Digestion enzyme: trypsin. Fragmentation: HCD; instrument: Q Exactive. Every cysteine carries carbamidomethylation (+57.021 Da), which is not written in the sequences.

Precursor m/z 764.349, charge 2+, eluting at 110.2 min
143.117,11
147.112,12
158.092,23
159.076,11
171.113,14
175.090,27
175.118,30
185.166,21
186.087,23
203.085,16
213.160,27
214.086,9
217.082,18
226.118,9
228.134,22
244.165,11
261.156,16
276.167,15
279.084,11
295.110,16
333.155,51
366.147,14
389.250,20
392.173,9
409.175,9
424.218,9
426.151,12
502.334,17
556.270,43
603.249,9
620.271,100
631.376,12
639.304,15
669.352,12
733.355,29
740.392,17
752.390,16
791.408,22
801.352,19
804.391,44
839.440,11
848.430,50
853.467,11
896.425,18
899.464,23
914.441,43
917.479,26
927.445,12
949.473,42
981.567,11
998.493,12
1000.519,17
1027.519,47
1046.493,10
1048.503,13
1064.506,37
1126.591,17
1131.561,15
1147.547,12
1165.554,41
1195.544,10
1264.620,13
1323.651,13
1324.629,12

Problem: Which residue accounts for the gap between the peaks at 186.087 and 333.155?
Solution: Subtraction gives 147.068, which matches the residue mass of phenylalanine (F) (147.068).

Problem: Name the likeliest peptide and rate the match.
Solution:
* NAFMM[Oxidation]IALPNM[Oxidation]DK (85%)
* NAFM[Oxidation]MIALPNM[Oxidation]DK (5%)
Too few site-determining ions to place the modification firmly.

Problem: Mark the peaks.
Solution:
- 147.112: y1
- 158.092: a2
- 186.087: b2
- 333.155: b3
- 409.175: y3
- 426.151: internal-FMM[Oxidation]
- 556.270: y5-CH4SO
- 603.249: y5-NH3
- 620.271: y5
- 669.352: y6-CH4SO
- 733.355: y6
- 740.392: y7-CH4SO
- 804.391: y7
- 899.464: y8-H2O
- 917.479: y8
- 1046.493: y9-H2O
- 1064.506: y9
- 1195.544: y10

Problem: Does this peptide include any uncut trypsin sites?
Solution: Missed sites: 0.

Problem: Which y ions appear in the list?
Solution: y1, y3, y5, y6, y7, y8, y9 and y10.

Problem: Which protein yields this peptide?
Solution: Kynurenine 3-monooxygenase (Kmo, O88867), residues 219 to 231.